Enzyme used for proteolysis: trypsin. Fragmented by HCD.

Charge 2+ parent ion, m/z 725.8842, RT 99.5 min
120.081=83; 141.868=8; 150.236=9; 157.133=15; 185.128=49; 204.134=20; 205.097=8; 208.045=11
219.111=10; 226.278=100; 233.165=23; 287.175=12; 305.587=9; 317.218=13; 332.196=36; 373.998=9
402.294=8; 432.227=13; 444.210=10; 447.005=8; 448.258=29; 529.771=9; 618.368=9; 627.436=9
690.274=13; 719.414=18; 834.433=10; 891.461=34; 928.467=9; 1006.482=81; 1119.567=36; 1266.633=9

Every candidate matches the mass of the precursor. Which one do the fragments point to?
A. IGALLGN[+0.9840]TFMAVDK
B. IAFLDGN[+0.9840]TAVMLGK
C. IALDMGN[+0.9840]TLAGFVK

The answer is IAFLDGN[+0.9840]TAVMLGK, option B.

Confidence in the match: high
Ion assignments:
m/z 120.081: imm. F
m/z 157.133: a2
m/z 185.128: b2
m/z 204.134: y2
m/z 219.111: int. AF
m/z 317.218: y3
m/z 332.196: b3
m/z 448.258: y4
m/z 618.368: y6
m/z 719.414: y7
m/z 834.433: y8
m/z 891.461: y9
m/z 1006.482: y10
m/z 1119.567: y11
m/z 1266.633: y12